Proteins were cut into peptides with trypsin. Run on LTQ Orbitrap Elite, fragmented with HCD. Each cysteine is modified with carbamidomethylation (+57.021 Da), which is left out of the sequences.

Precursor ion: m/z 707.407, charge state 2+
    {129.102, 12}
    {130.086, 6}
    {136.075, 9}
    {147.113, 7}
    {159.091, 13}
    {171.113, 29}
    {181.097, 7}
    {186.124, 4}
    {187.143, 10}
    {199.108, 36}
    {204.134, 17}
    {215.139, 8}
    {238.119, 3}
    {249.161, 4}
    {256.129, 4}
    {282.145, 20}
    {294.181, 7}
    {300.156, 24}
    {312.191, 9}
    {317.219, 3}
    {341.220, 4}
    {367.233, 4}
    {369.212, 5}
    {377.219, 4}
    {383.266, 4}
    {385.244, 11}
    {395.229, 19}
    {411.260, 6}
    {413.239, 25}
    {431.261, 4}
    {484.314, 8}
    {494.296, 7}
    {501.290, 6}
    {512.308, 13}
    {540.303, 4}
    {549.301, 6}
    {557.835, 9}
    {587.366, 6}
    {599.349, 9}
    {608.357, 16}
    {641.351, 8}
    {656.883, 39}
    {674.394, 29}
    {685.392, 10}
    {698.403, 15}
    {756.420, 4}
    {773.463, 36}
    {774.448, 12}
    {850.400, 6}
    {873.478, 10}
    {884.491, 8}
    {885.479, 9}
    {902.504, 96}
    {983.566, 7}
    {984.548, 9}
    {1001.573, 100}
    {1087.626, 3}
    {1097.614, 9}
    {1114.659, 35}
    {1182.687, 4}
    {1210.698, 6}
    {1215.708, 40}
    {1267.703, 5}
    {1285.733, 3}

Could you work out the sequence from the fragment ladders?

Since the precursor at m/z 707.407 has charge 2+, its neutral mass is 1412.799 Da.

y ions, from the C-terminus, starting at water plus a proton (19.018):
y1 147.113: +128.095 = K
y2 204.134: +57.021 = G
y3 317.219: +113.085 = L/I
y4 431.261: +114.042 = N
y5 587.366: +156.105 = R
y6 674.394: +87.028 = S
y7 773.463: +99.069 = V
y8 902.504: +129.041 = E
y9 1001.573: +99.069 = V
y10 1114.659: +113.086 = L/I
y11 1215.708: +101.049 = T
MH+ minus the last y ion: 198.10 = a gap consistent with P + T

Starting from a proton (1.007), the b series reads from the N-terminus:
b2 199.108: +198.101 = a gap consistent with P + T
b3 300.156: +101.048 = T
b4 413.239: +113.083 = L/I
b5 512.308: +99.069 = V
b6 641.351: +129.043 = E
b? 1267.703: +626.352 = a gap that this step does not resolve
From the final b ion to the full peptide (MH+, water subtracted): 128.09 = K

Partial sequence: [gap 198.101]TLVEVSRNLGK. Any L could be I.

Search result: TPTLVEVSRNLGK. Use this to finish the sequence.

Gap 198.101 -> TP (198.100)
Total: 1412.799 Da calculated, 1412.799 Da from the precursor.

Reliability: 0.99
Fragment annotation:
  129.102 y1-H2O
  130.086 y1-NH3
  147.113 y1
  171.113 a2
  181.097 b2-H2O
  186.124 y2-H2O
  187.143 int TL-CO
  199.108 b2
  204.134 y2
  215.139 int TL
  282.145 b3-H2O
  294.181 int PTL-H2O
  300.156 b3
  312.191 int PTL
  317.219 y3
  385.244 a4
  395.229 b4-H2O
  411.260 int PTLV
  413.239 b4
  431.261 y4
  484.314 a5
  494.296 b5-H2O
  501.290 y9++
  512.308 b5
  540.303 int PTLVE
  549.301 b10++
  557.835 y10++
  587.366 y5
  599.349 y11-H2O++
  608.357 y11++
  641.351 b6
  656.883 y12++
  674.394 y6
  698.403 precursor-H2O++
  773.463 y7
  884.491 y8-H2O
  885.479 y8-NH3
  902.504 y8
  984.548 y9-NH3
  1001.573 y9
  1114.659 y10
  1215.708 y11
  1267.703 b12